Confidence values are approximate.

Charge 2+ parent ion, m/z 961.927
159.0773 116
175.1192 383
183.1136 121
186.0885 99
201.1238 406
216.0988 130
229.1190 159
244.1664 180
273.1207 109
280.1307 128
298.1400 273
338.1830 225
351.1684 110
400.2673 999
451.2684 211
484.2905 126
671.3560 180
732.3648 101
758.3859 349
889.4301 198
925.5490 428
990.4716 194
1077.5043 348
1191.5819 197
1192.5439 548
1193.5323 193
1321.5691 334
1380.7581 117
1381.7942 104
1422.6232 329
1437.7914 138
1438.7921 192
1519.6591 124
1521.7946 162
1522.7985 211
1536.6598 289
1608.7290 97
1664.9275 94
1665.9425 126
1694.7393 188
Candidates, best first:
1. EVSANTEDSTMSGYLYR (0.99)
PTMs: none
Formula: C80H123N21O32S
Monoisotopic mass: 1921.8364 Da
Taxon: Mus musculus
Order not shown by the fragments: E1-V2, S3-A4, G13-Y14
Marked peaks: int(SA) (159.0773), y1+ (175.1192), int(AN) (186.0885), a2+ (201.1238), int(NT) (216.0988), b2+ (229.1190), int(SAN) (273.1207), b3-H2O+ (298.1400), y2+ (338.1830), y3+ (451.2684), y5+ (671.3560), y6+ (758.3859), y7+ (889.4301), y8+ (990.4716), y9+ (1077.5043), y10+ (1192.5439), y11+ (1321.5691), y12+ (1422.6232), y13+ (1536.6598), y15+ (1694.7393)

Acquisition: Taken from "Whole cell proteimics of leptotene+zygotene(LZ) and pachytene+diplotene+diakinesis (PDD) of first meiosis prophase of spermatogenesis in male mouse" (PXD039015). Source species: Mus musculus. The proteins underwent trypsin digestion. Instrument used: Q Exactive Plus. Fragmentation used: HCD.